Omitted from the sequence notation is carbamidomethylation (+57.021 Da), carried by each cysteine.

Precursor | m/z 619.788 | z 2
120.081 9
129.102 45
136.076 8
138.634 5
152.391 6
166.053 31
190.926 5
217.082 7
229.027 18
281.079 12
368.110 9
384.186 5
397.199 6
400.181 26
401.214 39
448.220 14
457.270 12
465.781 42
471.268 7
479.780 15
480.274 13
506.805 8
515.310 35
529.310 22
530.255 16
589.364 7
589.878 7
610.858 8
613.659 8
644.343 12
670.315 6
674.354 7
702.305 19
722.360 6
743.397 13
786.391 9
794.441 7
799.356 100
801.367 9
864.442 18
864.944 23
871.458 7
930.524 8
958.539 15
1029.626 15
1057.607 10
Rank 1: KFGDPVVQSDM(ox) (confidence 0.90)
Modified residues: oxidation on M11
Calculated mass: 1237.5649 Da
Matched intensity: 16%
Backbone bonds with an ion: 6 of 10
Protein: Heat shock 70 kDa protein 1A (HSPA1A, P0DMV8)
Protein positions: 77-87
Observed mass: 1237.561 Da
Order not fixed by the main ion series: K1-D4, P5-V6
Peak assignments:
120.081 9 immonium F
129.102 45 none
136.076 8 none
138.634 5 none
152.391 6 none
166.053 31 y1
190.926 5 none
217.082 7 y2-CH4SO
229.027 18 none
281.079 12 y2
368.110 9 y3
384.186 5 none
397.199 6 none
400.181 26 none
401.214 39 none
448.220 14 b4
457.270 12 none
465.781 42 none
471.268 7 none
479.780 15 none
480.274 13 none
506.805 8 none
515.310 35 none
529.310 22 none
530.255 16 none
589.364 7 none
589.878 7 none
610.858 8 none
613.659 8 none
644.343 12 b6
670.315 6 none
674.354 7 none
702.305 19 none
722.360 6 none
743.397 13 b7
786.391 9 none
794.441 7 none
799.356 100 none
801.367 9 none
864.442 18 none
864.944 23 none
871.458 7 b8
930.524 8 none
958.539 15 none
1029.626 15 none
1057.607 10 none

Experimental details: Sample from Homo sapiens. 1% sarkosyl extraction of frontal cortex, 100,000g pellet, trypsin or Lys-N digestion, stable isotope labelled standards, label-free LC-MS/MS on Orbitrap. Sample details: material: frontal cortex; clinical group: Alzheimer's disease. Enzyme used for proteolysis: Lys-N. Precursors were fragmented using HCD; instrument: Orbitrap Eclipse.